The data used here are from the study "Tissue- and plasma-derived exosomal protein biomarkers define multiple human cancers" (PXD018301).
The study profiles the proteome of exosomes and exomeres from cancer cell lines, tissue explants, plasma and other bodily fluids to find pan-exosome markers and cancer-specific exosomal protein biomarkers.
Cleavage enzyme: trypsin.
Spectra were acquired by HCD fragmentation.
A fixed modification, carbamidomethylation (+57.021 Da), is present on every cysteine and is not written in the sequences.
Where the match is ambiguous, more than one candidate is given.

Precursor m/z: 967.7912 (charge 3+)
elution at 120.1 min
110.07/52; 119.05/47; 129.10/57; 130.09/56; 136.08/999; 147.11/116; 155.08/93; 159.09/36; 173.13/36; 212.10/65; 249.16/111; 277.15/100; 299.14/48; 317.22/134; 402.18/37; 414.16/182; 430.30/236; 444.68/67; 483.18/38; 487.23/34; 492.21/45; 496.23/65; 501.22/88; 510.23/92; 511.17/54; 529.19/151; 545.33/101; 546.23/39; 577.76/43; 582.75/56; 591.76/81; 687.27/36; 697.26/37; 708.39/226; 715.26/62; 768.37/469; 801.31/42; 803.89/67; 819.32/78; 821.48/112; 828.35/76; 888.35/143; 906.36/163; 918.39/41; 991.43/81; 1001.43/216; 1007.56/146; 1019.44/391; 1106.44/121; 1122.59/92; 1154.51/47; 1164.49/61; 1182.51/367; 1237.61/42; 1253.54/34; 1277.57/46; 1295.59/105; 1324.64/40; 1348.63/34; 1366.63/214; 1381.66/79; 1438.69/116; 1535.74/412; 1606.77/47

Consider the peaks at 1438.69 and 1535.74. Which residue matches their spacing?
The residue matching the gap of 97.05 is proline (P), residue mass 97.05.

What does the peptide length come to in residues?
27 residues in total.

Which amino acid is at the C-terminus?
Lysine, i.e. K.

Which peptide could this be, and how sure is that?
YTHGSGSESLYLAPGGSDDWIYDLGIK (confident, 99%)

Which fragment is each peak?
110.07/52 H immonium; 119.05/47 n/a; 129.10/57 y1-18; 130.09/56 y1-17; 136.08/999 Y immonium; 147.11/116 y1; 155.08/93 int. PG; 159.09/36 W immonium; 173.13/36 n/a; 212.10/65 int. PGG; 249.16/111 int. LY-28; 277.15/100 int. LY; 299.14/48 int. PGGS; 317.22/134 y3; 402.18/37 b3; 414.16/182 int. PGGSD; 430.30/236 y4; 444.68/67 b9-18^2; 483.18/38 n/a; 487.23/34 n/a; 492.21/45 n/a; 496.23/65 n/a; 501.22/88 b10-18^2; 510.23/92 b10^2; 511.17/54 n/a; 529.19/151 int. PGGSDD; 545.33/101 y5; 546.23/39 b5; 577.76/43 n/a; 582.75/56 b11-18^2; 591.76/81 b11^2; 687.27/36 n/a; 697.26/37 n/a; 708.39/226 y6; 715.26/62 n/a; 768.37/469 y14^2; 801.31/42 b8-18; 803.89/67 y15^2; 819.32/78 b8; 821.48/112 y7; 828.35/76 n/a; 888.35/143 b9-18; 906.36/163 b9; 918.39/41 n/a; 991.43/81 n/a; 1001.43/216 b10-18; 1007.56/146 y8; 1019.44/391 b10; 1106.44/121 n/a; 1122.59/92 y9; 1154.51/47 a11; 1164.49/61 b11-18; 1182.51/367 b11; 1237.61/42 y10; 1253.54/34 n/a; 1277.57/46 n/a; 1295.59/105 b12; 1324.64/40 y11; 1348.63/34 b13-18; 1366.63/214 b13; 1381.66/79 y12; 1438.69/116 y13; 1535.74/412 y14; 1606.77/47 y15

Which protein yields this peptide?
Carboxypeptidase B2 (Cpb2, Q9JHH6, Mus musculus), residues 352 to 378.